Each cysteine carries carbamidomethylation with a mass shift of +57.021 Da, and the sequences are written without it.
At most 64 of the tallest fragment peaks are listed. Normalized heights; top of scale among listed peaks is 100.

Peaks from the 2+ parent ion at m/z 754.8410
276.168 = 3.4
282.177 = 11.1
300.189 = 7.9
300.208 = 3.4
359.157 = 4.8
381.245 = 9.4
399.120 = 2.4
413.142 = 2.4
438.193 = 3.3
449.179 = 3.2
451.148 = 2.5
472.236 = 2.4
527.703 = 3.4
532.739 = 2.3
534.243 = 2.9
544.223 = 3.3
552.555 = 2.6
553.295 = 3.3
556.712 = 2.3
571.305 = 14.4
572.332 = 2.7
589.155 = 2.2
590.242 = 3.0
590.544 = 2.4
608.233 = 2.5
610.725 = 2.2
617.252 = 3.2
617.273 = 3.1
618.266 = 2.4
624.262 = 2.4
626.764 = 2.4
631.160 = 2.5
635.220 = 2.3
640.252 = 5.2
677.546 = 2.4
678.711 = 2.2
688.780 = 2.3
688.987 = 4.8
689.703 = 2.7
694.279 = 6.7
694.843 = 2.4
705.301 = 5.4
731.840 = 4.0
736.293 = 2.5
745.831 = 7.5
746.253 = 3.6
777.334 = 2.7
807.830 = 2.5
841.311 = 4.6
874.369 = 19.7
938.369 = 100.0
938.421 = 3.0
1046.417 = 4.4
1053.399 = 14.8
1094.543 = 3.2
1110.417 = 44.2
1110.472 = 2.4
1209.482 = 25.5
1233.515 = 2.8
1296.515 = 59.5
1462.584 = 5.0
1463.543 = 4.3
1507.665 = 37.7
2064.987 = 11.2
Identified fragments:
y2 +TR 276.168
y4 +EE 534.243
y5 +C 694.279
y6 +M(ox) 841.311
y7 +P 938.369
y8 +D 1053.399
y9 +G 1110.417
y10 +V 1209.482
y11 +S 1296.515
y12++ +I 705.301
b3 +VIS 300.189
b6 +VGD 571.305
b11 1233.515
y7-CH4SO 874.369
y9-CH4SO 1046.417
y11-NH3++ 640.252
b3-H2O 282.177
b4-H2O 381.245
b6-H2O 553.295
precursor-H2O++ 745.831
int SVGD 359.157
Candidate: VISVGDPM(ox)CEETR
Posterior probability: 0.99
Formula: C60H101N17O24S2 | Cleavages seen: 10 of 12 | Observed mass: 1507.667 Da | Stretches of unproven order: T12-R13

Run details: Cleaved with trypsin. Analysis was carried out on timsTOF Pro.